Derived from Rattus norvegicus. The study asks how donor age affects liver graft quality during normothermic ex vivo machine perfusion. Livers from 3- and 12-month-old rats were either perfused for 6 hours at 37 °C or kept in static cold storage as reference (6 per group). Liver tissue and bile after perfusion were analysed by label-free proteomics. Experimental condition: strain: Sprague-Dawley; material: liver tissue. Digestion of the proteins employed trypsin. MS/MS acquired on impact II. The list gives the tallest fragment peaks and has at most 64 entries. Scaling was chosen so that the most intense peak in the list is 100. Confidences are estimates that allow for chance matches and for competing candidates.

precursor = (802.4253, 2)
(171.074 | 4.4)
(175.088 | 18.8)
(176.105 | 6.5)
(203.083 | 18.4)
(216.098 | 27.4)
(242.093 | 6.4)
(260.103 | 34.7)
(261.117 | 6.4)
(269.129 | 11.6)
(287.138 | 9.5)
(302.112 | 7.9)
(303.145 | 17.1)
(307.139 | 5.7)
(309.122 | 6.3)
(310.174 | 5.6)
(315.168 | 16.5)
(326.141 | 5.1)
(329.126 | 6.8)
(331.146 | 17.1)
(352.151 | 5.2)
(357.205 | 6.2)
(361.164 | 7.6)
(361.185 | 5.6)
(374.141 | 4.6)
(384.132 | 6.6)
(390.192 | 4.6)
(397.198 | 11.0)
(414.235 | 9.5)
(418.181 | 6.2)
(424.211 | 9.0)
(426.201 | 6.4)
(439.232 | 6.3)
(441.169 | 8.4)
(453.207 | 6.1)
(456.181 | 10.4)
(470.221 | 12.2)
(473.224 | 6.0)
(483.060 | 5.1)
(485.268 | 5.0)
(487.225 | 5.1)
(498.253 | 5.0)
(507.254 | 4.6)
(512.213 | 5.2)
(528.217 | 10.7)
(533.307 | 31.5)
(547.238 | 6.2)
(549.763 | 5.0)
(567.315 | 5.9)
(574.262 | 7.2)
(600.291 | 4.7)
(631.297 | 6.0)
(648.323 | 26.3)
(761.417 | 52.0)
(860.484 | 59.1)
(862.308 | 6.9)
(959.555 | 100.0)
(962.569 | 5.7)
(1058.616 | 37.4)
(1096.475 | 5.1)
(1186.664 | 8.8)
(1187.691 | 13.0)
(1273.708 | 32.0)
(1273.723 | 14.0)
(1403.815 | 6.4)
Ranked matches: {"AMGASQVVVIDLSASR": "99%"}
Modified residues: none; Chemical formula: C67H118N20O23S; Calculated monoisotopic mass: 1602.8399 Da; Error: -2.4 ppm; Share of listed intensity explained: 62%; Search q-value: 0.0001; Source protein: Sorbitol dehydrogenase (Sord, P27867); Location: 194-209; Protein's organism: Rattus norvegicus; Precursor neutral mass: 1602.836 Da; Order not shown by the fragments: A1-M2, L12-R16
Ions assigned:
533.31 → y5+
648.32 → y6+
761.42 → y7+
860.48 → y8+
959.56 → y9+
1058.62 → y10+
1186.66 → y11+
1273.71 → y12+
203.08 → b2+
260.10 → b3+
331.15 → b4+
418.18 → b5+
631.30 → y6-NH3+
242.09 → b3-H2O+
528.22 → b6-H2O+
175.09 → a2+
216.10 → int(SQ)
315.17 → int(SQV)
414.24 → int(SQVV)